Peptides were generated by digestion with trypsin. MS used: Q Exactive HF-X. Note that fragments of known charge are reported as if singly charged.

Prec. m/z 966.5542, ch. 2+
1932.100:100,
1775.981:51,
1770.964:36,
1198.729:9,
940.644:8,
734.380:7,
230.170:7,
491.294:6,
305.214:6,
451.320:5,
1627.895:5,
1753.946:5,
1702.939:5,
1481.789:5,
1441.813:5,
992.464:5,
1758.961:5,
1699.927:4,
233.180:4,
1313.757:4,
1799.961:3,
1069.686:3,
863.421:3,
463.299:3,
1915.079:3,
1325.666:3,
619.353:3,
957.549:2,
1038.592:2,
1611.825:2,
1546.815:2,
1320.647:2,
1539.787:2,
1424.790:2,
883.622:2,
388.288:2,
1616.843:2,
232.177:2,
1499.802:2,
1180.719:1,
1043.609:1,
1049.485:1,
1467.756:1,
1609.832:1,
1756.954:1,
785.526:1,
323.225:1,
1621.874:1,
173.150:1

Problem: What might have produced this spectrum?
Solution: [TMTpro]-WQDEEGK[TMTpro]K[TMTpro]
Reliability: confident

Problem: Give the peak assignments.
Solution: intact tag (305.214); y1 (451.320); a1 (463.299); b1 (491.294); b2 (619.353); b3 (734.380); b4 (863.421); y2 (883.622); y3 (940.644); precursor-H2O²⁺ (957.549); b5 (992.464); b6 (1049.485); y4 (1069.686); y5-H2O (1180.719); y5 (1198.729); y6 (1313.757); y7-NH3 (1424.790); y7 (1441.813); b7 (1481.789); precursor (1932.100)

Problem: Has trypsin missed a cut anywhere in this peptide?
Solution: 1 missed, following K7.

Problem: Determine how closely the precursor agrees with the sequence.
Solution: Expected m/z 966.5540; deviation +0.2 ppm.

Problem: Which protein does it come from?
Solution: Large ribosomal subunit protein uL3 (RPL3, A0A9F2QTE8), residues 137 to 144.

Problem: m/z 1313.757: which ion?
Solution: Identity of m/z 1313.757: y6 - the last 6 residues (DEEGKK), charge 1+.